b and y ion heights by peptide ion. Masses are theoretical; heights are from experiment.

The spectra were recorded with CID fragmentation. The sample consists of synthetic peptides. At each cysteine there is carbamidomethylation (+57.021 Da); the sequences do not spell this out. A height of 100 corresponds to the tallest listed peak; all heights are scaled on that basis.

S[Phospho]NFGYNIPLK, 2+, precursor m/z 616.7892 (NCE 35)
```
260.197; 2.0 = y2
282.049; 5.0 = b2
357.250; 100.0 = y3
429.117; 24.0 = b3
470.334; 24.0 = y4
476.269; 11.0 = y8^2
486.138; 7.0 = b4
584.377; 32.0 = y5
649.202; 5.0 = b5
747.440; 17.0 = y6
763.245; 7.0 = b6
804.461; 49.0 = y7
876.329; 41.0 = b7
951.530; 8.0 = y8
1086.466; 4.0 = b9
```

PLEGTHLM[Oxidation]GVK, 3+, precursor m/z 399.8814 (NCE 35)
```
147.113; 17.9 = y1
211.144; 33.3 = b2
225.623; 2.6 = y4^2
246.181; 7.7 = y2
282.165; 7.7 = y5^2
303.203; 10.3 = y3
318.161; 33.3 = b6^2
340.187; 17.9 = b3
350.694; 28.2 = y6^2
374.703; 10.3 = b7^2
429.729; 43.6 = y8^2
448.221; 10.3 = b8^2
450.238; 20.5 = y4
476.731; 43.6 = b9^2
494.250; 84.6 = y9^2
498.256; 10.3 = b5
526.266; 33.3 = b10^2
550.792; 100.0 = y10^2
563.322; 30.8 = y5
635.315; 12.8 = b6
700.381; 7.7 = y6
858.450; 5.1 = y8
```

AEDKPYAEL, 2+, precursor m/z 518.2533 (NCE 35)
```
201.087; 30.0 = b2
261.145; 11.0 = y2
316.114; 11.0 = b3
332.182; 8.0 = y3
388.185; 5.0 = b7^2
418.213; 3.0 = y7^2
444.209; 19.0 = b4
452.706; 89.0 = b8^2
482.735; 6.0 = y8^2
495.245; 20.0 = y4
541.262; 1.0 = b5
592.298; 18.0 = y5
704.325; 20.0 = b6
720.393; 8.0 = y6
775.362; 47.0 = b7
835.420; 70.0 = y7
904.405; 100.0 = b8
964.462; 1.0 = y8
```

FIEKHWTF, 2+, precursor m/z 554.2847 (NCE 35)
```
166.086; 6.0 = y1
261.160; 23.0 = b2
267.134; 16.0 = y2
359.687; 2.0 = y5^2
390.202; 7.0 = b3
421.221; 3.0 = b6^2
424.208; 12.0 = y6^2
453.213; 9.0 = y3
471.745; 100.0 = b7^2
480.751; 45.0 = y7^2
518.297; 8.0 = b4
590.272; 8.0 = y4
655.356; 7.0 = b5
718.367; 19.0 = y5
841.436; 27.0 = b6
847.410; 62.0 = y6
942.483; 10.0 = b7
960.494; 6.0 = y7
```

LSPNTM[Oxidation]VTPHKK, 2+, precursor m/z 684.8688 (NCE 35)
```
275.208; 1.0 = y2
509.319; 12.0 = y4
513.267; 1.0 = b5
584.811; 100.0 = y10^2
610.367; 6.0 = y5
611.816; 4.0 = b11^2
628.327; 8.0 = y11^2
660.302; 1.0 = b6
709.436; 3.0 = y6
759.371; 2.0 = b7
856.471; 1.0 = y7
860.418; 3.0 = b8
957.471; 3.0 = b9
1094.530; 2.0 = b10
1168.614; 2.0 = y10
1222.625; 2.0 = b11
```

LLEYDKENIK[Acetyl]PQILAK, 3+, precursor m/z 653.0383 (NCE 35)
```
227.175; 7.0 = b2
335.218; 3.0 = y6^2
356.218; 2.0 = b3
420.271; 3.0 = y7^2
476.813; 2.0 = y8^2
503.248; 1.0 = b8^2
519.281; 1.0 = b4
559.790; 1.0 = b9^2
634.308; 1.0 = b5
644.843; 13.0 = b10^2
662.403; 1.0 = y11^2
669.429; 23.0 = y6
719.917; 3.0 = y12^2
801.448; 25.0 = y13^2
839.535; 4.0 = y7
865.970; 100.0 = y14^2
870.483; 1.0 = b14^2
906.001; 1.0 = b15^2
922.512; 6.0 = y15^2
1005.489; 2.0 = b8
1118.573; 2.0 = b9
```

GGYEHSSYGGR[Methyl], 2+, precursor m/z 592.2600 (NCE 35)
```
189.135; 2.0 = y1
246.156; 2.0 = y2
278.114; 7.0 = b3
303.178; 10.0 = y3
389.186; 43.0 = y7^2
407.156; 4.0 = b4
453.707; 11.0 = y8^2
466.241; 16.0 = y4
498.196; 3.0 = b10^2
535.239; 20.0 = y9^2
544.215; 44.0 = b5
553.273; 41.0 = y5
563.749; 12.0 = y10^2
631.247; 19.0 = b6
640.305; 100.0 = y6
718.279; 6.0 = b7
777.364; 66.0 = y7
881.342; 6.0 = b8
906.406; 11.0 = y8
938.364; 2.0 = b9
995.385; 4.0 = b10
```

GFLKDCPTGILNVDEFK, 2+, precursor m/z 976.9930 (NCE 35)
```
294.181; 8.0 = y2
318.181; 4.0 = b3
423.224; 13.0 = y3
446.276; 4.0 = b4
538.251; 22.0 = y4
561.303; 30.0 = b5
637.319; 12.0 = y5
658.837; 3.0 = b12^2
696.845; 2.0 = y12^2
708.371; 2.0 = b13^2
721.334; 30.0 = b6
751.362; 35.0 = y6
754.359; 2.0 = y13^2
818.387; 58.0 = b7
830.406; 2.0 = b15^2
864.446; 59.0 = y7
874.948; 46.0 = y15^2
903.940; 3.0 = b16^2
919.434; 11.0 = b8
948.482; 3.0 = y16^2
1034.552; 25.0 = y9
1089.540; 36.0 = b10
1135.599; 8.0 = y10
1202.624; 24.0 = b11
1232.652; 100.0 = y11
1316.667; 10.0 = b12
1392.683; 64.0 = y12
1415.735; 19.0 = b13
1507.710; 57.0 = y13
1530.762; 25.0 = b14
1635.805; 7.0 = y14
1659.805; 15.0 = b15
1806.873; 4.0 = b16
```

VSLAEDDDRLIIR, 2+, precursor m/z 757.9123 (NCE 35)
```
288.203; 8.0 = y2
300.192; 4.0 = b3
371.229; 6.0 = b4
393.253; 60.0 = y6^2
401.287; 19.0 = y3
450.767; 55.0 = y7^2
500.271; 9.0 = b5
501.230; 7.0 = b9^2
508.280; 38.0 = y8^2
514.371; 39.0 = y4
557.772; 7.0 = b10^2
572.801; 11.0 = y9^2
608.320; 22.0 = y10^2
614.314; 6.0 = b11^2
615.298; 9.0 = b6
664.862; 25.0 = y11^2
670.472; 100.0 = y5
708.378; 14.0 = y12^2
730.325; 37.0 = b7
785.499; 29.0 = y6
845.352; 26.0 = b8
900.526; 19.0 = y7
1001.453; 18.0 = b9
1015.553; 5.0 = y8
1114.537; 13.0 = b10
1144.596; 3.0 = y9
1215.633; 4.0 = y10
1227.622; 25.0 = b11
1340.706; 61.0 = b12
```

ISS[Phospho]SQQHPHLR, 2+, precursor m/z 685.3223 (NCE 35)
```
288.203; 3.0 = y2
394.220; 1.0 = y6^2
425.262; 3.0 = y3
458.249; 2.0 = y7^2
501.765; 100.0 = y8^2
522.315; 81.0 = y4
541.724; 3.0 = b9^2
583.212; 2.0 = b5
585.264; 25.0 = y9^2
598.266; 1.0 = b10^2
659.374; 23.0 = y5
711.271; 2.0 = b6
787.432; 9.0 = y6
848.330; 26.0 = b7
915.491; 3.0 = y7
1002.523; 13.0 = y8
1082.442; 2.0 = b9
1195.526; 5.0 = b10
```

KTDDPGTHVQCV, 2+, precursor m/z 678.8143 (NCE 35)
```
278.117; 7.0 = y2
345.177; 4.0 = b3
406.175; 4.0 = y3
460.204; 68.0 = b4
505.244; 2.0 = y4
540.259; 9.0 = b10^2
614.278; 3.0 = b6
620.275; 25.0 = b11^2
642.303; 8.0 = y5
715.326; 5.0 = b7
743.350; 2.0 = y6
800.372; 2.0 = y7
852.385; 7.0 = b8
897.425; 100.0 = y8
951.453; 18.0 = b9
1012.452; 5.0 = y9
1079.512; 13.0 = b10
1127.479; 2.0 = y10
1228.526; 5.0 = y11
```

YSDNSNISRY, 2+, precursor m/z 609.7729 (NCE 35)
```
182.081; 1.5 = y1
251.103; 5.9 = b2
338.182; 5.9 = y2
366.130; 1.5 = b3
425.214; 27.9 = y3
480.173; 4.4 = b4
484.725; 1.5 = y8^2
519.236; 100.0 = b9^2
528.241; 23.5 = y9^2
538.298; 10.3 = y4
567.205; 4.4 = b5
652.341; 10.3 = y5
681.247; 1.5 = b6
739.373; 8.8 = y6
794.332; 7.4 = b7
853.416; 7.4 = y7
881.364; 1.5 = b8
968.443; 16.2 = y8
1037.465; 4.4 = b9
1055.475; 4.4 = y9
```